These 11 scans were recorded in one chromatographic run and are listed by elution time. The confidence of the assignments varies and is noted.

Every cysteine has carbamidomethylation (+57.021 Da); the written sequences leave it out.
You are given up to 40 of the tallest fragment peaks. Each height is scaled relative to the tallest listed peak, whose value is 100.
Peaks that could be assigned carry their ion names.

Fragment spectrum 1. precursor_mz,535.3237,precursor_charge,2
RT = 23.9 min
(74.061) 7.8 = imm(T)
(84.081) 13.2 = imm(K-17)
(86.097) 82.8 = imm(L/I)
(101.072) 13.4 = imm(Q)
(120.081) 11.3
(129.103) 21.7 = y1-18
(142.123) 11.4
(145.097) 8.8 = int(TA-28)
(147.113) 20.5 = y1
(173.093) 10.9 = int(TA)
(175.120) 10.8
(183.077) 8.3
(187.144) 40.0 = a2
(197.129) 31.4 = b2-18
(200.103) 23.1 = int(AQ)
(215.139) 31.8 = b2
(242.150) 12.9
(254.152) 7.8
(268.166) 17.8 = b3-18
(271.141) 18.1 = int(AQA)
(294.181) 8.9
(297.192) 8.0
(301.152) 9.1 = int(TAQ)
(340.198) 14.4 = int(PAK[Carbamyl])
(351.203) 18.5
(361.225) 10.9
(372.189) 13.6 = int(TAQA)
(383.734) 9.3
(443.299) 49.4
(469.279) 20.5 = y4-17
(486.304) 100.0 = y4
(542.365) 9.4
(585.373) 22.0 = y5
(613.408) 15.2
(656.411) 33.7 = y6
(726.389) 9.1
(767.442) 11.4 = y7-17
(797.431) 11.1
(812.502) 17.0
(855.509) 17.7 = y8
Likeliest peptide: ITAQAVPAK[Carbamyl]K (0.90)
Chemical formula: C47H84N14O14 | Calculated mass: 1068.6291 Da

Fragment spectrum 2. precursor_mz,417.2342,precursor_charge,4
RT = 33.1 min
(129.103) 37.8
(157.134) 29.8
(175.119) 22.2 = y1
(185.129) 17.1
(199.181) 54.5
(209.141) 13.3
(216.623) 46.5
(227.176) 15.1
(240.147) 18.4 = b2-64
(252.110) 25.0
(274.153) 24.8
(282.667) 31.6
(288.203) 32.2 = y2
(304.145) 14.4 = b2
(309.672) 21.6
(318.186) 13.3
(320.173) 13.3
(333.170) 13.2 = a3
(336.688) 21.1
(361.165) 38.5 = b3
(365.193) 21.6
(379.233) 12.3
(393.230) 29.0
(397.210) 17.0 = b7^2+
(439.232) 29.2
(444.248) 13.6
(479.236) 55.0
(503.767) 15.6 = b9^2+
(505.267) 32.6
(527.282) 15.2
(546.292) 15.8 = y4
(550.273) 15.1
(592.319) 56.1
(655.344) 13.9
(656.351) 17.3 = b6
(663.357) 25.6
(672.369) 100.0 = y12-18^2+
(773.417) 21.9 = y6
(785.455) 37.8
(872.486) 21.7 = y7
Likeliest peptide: RM[Oxidation]GVPVHVNIEEIR isolated at M+1 (0.90)
Chemical formula: C71H121N23O21S | Calculated mass: 1663.8828 Da

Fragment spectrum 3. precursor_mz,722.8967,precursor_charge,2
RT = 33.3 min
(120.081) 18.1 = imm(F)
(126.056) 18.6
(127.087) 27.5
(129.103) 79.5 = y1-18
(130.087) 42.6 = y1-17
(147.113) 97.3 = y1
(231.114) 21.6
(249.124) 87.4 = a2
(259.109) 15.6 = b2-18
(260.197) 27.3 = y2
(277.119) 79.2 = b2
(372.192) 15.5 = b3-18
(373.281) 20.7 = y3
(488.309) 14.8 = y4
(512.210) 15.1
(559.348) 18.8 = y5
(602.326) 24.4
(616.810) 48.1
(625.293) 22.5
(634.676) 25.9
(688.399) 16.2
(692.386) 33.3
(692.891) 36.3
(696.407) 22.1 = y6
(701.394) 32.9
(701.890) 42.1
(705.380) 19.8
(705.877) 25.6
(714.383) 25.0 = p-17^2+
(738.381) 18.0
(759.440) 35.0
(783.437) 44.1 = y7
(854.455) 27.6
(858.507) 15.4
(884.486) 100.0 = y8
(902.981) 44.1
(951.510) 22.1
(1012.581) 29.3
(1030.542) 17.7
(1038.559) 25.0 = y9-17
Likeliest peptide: EFLK[Carbamyl]TSHADLIK (0.85)
Chemical formula: C65H105N17O20 | Calculated mass: 1443.7722 Da | Protein: ATP synthase subunit alpha (atpA, A0A108BUT7)

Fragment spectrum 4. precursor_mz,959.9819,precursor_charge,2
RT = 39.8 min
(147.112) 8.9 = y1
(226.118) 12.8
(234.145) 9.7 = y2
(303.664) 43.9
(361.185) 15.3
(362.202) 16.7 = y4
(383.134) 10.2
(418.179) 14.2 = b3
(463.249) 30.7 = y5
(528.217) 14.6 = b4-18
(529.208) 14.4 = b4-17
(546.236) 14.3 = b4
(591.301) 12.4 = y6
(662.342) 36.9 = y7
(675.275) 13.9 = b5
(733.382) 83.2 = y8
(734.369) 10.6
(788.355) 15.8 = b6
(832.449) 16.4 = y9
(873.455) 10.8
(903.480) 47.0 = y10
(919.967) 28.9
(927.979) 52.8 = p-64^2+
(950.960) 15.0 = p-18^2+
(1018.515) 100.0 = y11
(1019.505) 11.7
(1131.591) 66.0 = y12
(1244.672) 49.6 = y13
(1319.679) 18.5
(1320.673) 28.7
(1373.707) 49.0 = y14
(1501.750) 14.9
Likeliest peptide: M[Oxidation]NK[Formyl]QELIDAVAAQTGASK (0.60); else [Formyl]-M[Oxidation]NKQELIDAVAAQTGASK (0.25)
Protein: Bacterial DNA-binding family protein (hupB, A0A081V8L5)

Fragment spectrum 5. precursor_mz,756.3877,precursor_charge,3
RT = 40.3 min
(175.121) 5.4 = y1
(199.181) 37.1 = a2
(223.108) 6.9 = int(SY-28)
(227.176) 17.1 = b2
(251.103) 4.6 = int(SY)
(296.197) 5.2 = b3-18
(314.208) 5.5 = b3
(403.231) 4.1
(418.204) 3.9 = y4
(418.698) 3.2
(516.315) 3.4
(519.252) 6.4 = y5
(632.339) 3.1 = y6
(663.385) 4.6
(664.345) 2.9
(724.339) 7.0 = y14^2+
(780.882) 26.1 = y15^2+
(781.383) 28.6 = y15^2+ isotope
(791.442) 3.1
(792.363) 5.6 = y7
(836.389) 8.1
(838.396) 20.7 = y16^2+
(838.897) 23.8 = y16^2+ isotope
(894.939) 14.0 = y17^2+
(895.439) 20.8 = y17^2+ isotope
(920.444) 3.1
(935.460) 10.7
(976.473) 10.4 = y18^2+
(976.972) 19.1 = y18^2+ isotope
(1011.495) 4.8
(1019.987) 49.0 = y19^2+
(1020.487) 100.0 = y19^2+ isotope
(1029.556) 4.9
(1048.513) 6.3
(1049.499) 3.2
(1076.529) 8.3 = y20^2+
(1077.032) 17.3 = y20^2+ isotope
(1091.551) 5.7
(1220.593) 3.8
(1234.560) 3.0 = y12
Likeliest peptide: ILSYIDIGRGEGAQCLTGGER isolated at M+2 (0.99)
Chemical formula: C95H157N29O33S | Calculated mass: 2264.1219 Da

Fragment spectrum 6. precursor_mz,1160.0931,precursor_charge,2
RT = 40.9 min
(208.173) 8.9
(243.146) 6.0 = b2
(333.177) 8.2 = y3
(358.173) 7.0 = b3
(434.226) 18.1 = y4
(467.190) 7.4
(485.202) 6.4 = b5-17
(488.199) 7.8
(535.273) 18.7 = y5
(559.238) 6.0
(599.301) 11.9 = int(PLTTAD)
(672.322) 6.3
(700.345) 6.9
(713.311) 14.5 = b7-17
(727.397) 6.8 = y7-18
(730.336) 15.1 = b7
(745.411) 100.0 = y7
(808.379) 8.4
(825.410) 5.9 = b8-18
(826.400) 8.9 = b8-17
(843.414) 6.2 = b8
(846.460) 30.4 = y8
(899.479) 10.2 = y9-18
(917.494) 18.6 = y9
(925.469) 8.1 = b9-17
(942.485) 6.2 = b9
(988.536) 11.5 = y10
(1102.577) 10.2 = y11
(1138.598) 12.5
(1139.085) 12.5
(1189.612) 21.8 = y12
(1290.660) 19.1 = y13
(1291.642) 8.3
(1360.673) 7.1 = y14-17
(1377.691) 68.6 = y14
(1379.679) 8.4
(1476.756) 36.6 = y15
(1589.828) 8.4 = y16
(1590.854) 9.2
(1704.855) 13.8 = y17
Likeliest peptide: [Carbamyl]-KADGSLDIVSTSNAATPLTTADK (0.70); else K[Carbamyl]ADGSLDIVSTSNAATPLTTADK (0.15)

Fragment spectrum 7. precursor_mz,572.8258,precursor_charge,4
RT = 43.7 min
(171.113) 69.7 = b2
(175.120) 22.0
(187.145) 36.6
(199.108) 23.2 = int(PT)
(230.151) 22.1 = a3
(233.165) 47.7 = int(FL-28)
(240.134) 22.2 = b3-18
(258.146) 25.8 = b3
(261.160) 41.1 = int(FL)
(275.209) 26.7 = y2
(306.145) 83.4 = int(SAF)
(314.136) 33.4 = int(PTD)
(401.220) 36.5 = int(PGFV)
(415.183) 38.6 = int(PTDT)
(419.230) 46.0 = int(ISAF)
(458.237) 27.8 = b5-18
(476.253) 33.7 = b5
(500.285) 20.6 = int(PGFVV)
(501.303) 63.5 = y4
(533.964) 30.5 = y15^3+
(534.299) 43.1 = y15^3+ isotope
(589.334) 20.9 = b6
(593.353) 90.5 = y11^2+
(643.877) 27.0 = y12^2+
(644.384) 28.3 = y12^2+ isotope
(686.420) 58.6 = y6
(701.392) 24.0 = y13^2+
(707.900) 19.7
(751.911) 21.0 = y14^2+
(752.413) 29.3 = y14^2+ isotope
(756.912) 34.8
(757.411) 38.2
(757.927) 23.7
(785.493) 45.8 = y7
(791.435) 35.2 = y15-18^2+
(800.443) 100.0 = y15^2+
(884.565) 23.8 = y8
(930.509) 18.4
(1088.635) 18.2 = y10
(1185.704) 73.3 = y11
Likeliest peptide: GISAFLVPTDTPGFVVGKPEKK isolated at M+1 (0.99)
Chemical formula: C107H171N25O30 | Calculated mass: 2286.2624 Da

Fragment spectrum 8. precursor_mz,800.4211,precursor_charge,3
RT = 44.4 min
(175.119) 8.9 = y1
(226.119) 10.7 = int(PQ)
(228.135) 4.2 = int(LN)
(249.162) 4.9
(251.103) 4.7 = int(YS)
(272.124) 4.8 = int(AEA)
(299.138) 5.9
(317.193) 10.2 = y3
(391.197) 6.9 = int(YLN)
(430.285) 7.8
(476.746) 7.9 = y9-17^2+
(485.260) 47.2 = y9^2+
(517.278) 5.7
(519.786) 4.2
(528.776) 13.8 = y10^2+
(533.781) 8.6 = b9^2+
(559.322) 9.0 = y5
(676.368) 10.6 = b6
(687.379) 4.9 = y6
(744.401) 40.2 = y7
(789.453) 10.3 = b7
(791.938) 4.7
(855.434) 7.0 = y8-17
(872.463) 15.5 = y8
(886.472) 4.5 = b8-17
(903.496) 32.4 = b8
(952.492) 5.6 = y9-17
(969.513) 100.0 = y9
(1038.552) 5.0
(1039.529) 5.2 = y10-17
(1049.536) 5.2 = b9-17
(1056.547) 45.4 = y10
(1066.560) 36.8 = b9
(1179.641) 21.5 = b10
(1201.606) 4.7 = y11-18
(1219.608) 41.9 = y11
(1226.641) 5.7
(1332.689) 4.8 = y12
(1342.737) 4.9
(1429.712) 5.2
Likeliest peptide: KLAEAYLNYLYSPQGQEIAAR isolated at M+1 (0.99)
Chemical formula: C109H168N28O33 | Calculated mass: 2397.2329 Da

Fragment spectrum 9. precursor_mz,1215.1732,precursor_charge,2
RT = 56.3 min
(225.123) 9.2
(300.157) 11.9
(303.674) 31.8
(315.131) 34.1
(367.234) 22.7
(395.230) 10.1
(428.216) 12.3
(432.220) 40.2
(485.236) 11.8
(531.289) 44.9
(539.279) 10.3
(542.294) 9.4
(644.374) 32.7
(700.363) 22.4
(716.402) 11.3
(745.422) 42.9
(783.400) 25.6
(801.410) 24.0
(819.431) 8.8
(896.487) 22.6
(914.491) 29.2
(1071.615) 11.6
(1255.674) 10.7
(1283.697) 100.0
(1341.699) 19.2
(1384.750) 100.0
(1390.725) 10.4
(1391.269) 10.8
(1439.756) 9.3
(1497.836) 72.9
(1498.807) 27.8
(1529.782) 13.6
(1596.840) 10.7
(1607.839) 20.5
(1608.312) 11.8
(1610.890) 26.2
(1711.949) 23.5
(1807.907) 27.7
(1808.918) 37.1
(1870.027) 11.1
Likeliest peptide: none found

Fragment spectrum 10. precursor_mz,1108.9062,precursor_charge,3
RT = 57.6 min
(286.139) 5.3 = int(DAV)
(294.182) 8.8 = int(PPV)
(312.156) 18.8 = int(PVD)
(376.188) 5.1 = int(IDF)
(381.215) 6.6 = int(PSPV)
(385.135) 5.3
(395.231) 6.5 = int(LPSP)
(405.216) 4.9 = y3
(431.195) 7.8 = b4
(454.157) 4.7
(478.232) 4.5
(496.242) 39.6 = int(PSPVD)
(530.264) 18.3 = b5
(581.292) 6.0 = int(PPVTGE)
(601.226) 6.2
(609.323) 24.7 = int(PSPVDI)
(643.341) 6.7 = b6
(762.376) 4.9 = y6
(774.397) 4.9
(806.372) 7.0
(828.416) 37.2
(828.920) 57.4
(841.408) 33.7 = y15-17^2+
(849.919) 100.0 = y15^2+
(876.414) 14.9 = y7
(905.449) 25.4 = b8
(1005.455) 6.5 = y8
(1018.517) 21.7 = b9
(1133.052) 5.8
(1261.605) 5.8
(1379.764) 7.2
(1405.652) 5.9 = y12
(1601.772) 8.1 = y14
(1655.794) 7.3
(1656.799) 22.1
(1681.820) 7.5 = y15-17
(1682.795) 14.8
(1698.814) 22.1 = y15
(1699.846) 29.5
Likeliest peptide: MLDAVIDFLPSPVDIPPVTGELENGEK[Carbamyl]TER (0.35)

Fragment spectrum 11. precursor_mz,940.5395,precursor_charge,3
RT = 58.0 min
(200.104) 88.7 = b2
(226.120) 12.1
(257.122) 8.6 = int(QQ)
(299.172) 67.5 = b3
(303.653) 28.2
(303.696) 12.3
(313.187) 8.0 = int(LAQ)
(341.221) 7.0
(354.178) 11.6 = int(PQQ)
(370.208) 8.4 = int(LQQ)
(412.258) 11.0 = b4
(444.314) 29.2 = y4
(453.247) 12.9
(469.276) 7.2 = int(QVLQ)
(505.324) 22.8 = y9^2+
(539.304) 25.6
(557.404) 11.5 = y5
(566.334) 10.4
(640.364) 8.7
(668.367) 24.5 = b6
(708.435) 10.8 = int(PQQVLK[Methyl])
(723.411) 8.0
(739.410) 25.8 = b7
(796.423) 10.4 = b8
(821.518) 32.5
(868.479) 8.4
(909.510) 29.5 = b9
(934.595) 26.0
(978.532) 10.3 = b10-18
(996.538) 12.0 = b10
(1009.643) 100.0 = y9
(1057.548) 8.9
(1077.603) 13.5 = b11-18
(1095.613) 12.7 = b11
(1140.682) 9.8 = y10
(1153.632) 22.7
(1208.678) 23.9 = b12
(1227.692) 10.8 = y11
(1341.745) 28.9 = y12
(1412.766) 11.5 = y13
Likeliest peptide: AQVLQQAGISVLAQANSMPQQVLK[Methyl]LLG (0.85)
Chemical formula: C124H215N35O37S | Calculated mass: 2818.5739 Da

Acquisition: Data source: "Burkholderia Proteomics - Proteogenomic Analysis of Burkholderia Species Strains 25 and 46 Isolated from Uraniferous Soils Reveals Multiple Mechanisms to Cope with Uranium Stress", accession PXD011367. The sample analysed here came from Burkholderia sp. H5.7(2011). Experimental condition: strain: SRS-46; genome: SAMN08567954; material: cells; treatment: untreated (no uranium); dose: 0 µM uranium; time: 1 day; medium: 4 M medium with 0.04% yeast extract. Digestion was done with trypsin. The spectra were recorded on Q Exactive.